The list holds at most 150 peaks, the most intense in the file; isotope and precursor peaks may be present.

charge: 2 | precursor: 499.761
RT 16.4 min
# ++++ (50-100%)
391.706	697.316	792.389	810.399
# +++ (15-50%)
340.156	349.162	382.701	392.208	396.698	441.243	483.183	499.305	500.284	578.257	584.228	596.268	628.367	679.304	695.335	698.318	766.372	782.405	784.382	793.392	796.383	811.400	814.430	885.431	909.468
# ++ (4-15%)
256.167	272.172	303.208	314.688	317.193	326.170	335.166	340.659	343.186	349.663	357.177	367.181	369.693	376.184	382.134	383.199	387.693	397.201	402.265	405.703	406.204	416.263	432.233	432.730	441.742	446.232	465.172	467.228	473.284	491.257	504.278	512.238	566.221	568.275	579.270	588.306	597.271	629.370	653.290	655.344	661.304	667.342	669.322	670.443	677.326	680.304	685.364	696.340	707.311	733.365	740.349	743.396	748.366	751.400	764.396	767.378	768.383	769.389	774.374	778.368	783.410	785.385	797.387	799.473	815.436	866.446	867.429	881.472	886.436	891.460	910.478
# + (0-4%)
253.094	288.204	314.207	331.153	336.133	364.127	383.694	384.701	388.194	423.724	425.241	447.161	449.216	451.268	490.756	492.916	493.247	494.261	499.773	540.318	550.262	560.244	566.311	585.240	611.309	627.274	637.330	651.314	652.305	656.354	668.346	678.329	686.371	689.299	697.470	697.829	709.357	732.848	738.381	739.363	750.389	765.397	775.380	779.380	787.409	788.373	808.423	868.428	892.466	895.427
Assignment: LTEDHTLVA
Reliability: confident, 99%
Modified residues: none
Elemental formula: C43H71N11O16
Backbone bonds with an ion: 8 of 8
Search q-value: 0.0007
Organism: Myxococcus xanthus
Precursor neutral mass: 997.507 Da
Stretches of unproven order: none
Matched peaks: 253.094 is int. DH, 314.207 is int. TLV, 326.170 is b3-H2O, 340.156 is b6-H2O++, 340.659 is b6-H2O++ isotope, 349.162 is b6++, 349.663 is b6++ isotope, 364.127 is int. EDH-H2O, 382.134 is int. EDH, 383.694 is y7-H2O++, 396.698 is b7-H2O++, 397.201 is b7-H2O++ isotope, 405.703 is b7++, 406.204 is b7++ isotope, 446.232 is b8-H2O++, 451.268 is int. HTLV, 467.228 is int. DHTL, 483.183 is int. TEDH, 490.756 is p-H2O++, 540.318 is y5, 568.275 is a5, 578.257 is b5-H2O, 596.268 is b5, 597.271 is b5 isotope, 637.330 is y6-H2O, 655.344 is y6, 669.322 is a6, 679.304 is b6-H2O, 680.304 is b6-H2O isotope, 697.316 is b6, 698.318 is b6 isotope, 766.372 is y7-H2O, 767.378 is y7-H2O isotope, 768.383 is y7-H2O 2nd isotope, 769.389 is y7-H2O 3rd isotope, 782.405 is a7, 783.410 is a7 isotope, 784.382 is y7, 785.385 is y7 isotope, 792.389 is b7-H2O, 793.392 is b7-H2O isotope, 810.399 is b7, 811.400 is b7 isotope, 867.429 is y8-H2O, 868.428 is y8-H2O isotope, 881.472 is a8, 885.431 is y8, 886.436 is y8 isotope, 891.460 is b8-H2O, 892.466 is b8-H2O isotope, 909.468 is b8, 910.478 is b8 isotope

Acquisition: Sample origin: Myxococcus xanthus DK 1622. Sample details: strain: DK1622 background; material: cells. Protease used: trypsin. Data were collected with HCD fragmentation on Orbitrap Exploris 480.